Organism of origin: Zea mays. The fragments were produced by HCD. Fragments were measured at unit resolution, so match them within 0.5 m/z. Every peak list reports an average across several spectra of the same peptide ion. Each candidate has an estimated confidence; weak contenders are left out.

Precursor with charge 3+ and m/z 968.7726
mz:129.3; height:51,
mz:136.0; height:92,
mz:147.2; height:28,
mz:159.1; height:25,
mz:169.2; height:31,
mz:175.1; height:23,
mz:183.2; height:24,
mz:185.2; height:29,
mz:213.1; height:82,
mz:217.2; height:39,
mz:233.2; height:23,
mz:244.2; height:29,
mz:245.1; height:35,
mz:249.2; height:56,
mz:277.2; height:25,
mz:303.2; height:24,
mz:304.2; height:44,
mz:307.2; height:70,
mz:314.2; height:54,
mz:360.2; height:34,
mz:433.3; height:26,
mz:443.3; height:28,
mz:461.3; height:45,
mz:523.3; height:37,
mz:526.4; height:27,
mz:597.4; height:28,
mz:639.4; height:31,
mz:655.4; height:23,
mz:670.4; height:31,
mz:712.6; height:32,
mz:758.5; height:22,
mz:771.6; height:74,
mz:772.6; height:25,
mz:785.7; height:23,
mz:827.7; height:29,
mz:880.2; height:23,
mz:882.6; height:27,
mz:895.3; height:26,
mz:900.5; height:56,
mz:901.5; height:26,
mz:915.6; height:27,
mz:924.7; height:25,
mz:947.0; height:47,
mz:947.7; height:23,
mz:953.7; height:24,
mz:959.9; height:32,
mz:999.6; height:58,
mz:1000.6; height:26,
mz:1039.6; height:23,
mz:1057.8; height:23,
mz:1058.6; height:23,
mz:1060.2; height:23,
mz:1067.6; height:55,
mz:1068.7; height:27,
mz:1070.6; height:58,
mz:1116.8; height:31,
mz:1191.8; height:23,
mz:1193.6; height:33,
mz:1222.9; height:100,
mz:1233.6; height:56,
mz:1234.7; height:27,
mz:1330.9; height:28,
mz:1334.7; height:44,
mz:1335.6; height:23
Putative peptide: FPDTPDIGTLHDNFTYAVETFTDC(+57.02)K [0.99]
Modifications: carbamidomethylation on C24 | Chemical formula: C130H186N30O44S | Calculated monoisotopic mass: 2903.2960 Da | Intensity explained: 61% | Bonds covered: 17 of 24
Interpreted peaks:
1222.9	y21^2
136.0	imm(Y)
771.6	y6
307.2	y2
999.6	y8
1070.6	y9
900.5	y7
1233.6	y10
1067.6	b19^2
461.3	b4
1334.7	y11
217.2	a2
523.3	y4
245.1	b2
360.2	b3
712.6	b13^2
670.4	y5
1116.8	y19^2
827.7	b15-18^2
147.2	y1
1330.9	y23^2
443.3	b4-18
915.6	y15-18^2
1234.7	y10 isotope
433.3	a4
901.5	y7 isotope
1000.6	y8 isotope
772.6	y6 isotope
924.7	y15^2
953.7	b17^2
1060.2	y18^2
1191.8	b21^2
1058.6	b19-18^2
655.4	b6-18 or b12^2
1335.6	y11 isotope
1039.6	b10-18